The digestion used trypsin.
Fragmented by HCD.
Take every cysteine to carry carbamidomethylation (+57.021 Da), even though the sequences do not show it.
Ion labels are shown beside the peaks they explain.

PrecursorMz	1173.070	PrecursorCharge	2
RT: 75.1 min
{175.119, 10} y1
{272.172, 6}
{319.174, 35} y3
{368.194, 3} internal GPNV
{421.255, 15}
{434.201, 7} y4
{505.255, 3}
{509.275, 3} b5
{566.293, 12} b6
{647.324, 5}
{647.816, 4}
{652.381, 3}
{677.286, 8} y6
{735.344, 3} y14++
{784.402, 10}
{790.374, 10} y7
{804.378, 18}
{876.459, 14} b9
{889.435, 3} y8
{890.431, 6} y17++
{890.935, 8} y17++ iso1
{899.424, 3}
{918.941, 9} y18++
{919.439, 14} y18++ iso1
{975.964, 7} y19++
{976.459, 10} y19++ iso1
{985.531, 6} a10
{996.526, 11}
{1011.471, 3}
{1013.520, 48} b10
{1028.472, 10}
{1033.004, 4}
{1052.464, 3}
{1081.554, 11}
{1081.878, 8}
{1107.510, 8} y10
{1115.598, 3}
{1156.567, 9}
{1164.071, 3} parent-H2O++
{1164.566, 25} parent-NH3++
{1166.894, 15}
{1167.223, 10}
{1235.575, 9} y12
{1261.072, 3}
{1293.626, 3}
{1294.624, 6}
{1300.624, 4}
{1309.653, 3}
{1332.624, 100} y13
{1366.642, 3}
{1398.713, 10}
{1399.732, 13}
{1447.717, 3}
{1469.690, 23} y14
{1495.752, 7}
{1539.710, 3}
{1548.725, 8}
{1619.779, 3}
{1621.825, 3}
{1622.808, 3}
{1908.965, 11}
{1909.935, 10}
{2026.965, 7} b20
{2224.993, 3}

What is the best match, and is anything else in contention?
1) [-17.0265]-QAVINGPNVHPGASMVINEDGSR (99%)

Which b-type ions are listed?
b5, b6, b9, b10 and b20.

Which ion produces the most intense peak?
The peak at m/z 1332.624 belongs to y13, i.e. the last 13 residues (PGASMVINEDGSR), charge 1+.

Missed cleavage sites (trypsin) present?
No missed cleavages.

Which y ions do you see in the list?
y1, y3, y4, y6, y7, y8, y10, y12, y13, y14, y17, y18 and y19.